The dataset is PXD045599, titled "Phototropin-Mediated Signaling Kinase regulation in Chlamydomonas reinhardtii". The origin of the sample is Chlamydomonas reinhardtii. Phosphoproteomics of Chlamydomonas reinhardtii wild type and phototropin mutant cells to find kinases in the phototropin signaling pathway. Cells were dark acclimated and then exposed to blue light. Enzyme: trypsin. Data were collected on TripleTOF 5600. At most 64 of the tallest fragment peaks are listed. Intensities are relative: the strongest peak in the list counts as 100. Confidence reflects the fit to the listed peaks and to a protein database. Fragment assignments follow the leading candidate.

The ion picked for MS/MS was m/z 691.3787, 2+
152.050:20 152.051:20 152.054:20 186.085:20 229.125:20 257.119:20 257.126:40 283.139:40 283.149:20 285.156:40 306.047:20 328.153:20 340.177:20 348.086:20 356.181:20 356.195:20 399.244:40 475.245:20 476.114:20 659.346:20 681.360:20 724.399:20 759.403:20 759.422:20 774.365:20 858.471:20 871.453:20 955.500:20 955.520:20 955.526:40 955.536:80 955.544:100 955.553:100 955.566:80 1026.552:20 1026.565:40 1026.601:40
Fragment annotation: y5 = 475.245, y9 = 759.403, y10 = 858.471, y11 = 955.520, y12 = 1026.552, b3 = 186.085, b4 = 257.126, b5 = 356.195
Candidate: GGAAVAPVAGGVEAAGK
Conf.: fairly high
Next best: -
PTMs: none; Molecular formula: C59H100N18O20; Precursor error: +4.9 ppm; Explained intensity: 16%; Backbone bonds with an ion: 7 of 16; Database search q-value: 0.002; Source protein: 5-methyltetrahydropteroyltriglutamate--homocysteine S-methyltransferase (CHLRE_03g180750v5, A8JH37); Protein positions: 781-797; Species: Chlamydomonas reinhardtii; Peptide ends: one end was not made by the enzyme; Order not fixed by the main ion series: G1-A3, A9-V12, E13-K17